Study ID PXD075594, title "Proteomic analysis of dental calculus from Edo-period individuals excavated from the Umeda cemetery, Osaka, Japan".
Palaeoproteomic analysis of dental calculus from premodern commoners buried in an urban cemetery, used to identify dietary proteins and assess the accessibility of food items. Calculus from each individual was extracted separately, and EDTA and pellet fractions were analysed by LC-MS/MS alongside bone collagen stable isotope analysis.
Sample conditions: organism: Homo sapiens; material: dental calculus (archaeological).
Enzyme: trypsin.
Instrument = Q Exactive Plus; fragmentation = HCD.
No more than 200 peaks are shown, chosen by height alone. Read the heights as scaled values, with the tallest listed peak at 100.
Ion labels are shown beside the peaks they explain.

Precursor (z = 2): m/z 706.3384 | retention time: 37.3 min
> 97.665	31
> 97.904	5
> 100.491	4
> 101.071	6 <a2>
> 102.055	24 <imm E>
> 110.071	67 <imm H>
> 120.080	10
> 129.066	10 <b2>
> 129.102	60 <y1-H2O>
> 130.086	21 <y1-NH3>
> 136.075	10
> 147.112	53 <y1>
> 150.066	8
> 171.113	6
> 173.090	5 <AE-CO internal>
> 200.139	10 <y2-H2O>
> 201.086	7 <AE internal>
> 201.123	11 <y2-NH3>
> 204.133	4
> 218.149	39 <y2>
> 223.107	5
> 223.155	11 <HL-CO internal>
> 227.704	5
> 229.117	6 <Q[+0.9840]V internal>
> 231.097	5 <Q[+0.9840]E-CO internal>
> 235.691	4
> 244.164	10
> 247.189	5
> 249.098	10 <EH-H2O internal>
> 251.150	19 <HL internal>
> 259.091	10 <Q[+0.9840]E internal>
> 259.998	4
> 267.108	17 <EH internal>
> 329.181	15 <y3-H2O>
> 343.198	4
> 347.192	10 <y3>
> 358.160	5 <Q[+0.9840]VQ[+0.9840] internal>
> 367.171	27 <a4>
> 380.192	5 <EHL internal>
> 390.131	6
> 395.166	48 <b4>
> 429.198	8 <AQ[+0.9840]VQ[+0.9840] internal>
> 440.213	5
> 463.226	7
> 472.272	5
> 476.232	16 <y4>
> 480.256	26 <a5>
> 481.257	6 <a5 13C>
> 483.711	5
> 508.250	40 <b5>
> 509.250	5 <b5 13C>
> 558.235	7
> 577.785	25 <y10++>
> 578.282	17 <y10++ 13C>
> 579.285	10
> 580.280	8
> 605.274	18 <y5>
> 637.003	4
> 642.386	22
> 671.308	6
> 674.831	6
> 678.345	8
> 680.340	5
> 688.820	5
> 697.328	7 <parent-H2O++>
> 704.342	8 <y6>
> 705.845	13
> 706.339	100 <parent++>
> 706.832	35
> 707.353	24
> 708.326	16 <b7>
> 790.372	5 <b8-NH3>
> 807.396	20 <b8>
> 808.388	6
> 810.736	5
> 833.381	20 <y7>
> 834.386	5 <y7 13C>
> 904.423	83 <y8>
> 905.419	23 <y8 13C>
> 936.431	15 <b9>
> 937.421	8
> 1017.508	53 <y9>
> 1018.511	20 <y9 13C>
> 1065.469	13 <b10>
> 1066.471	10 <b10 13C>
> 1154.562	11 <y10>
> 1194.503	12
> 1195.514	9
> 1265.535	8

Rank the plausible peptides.
GAEHLAQ[+0.9840]VQ[+0.9840]EEAK, near certain

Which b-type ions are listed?
b2, b4, b5, b7, b8, b9 and b10.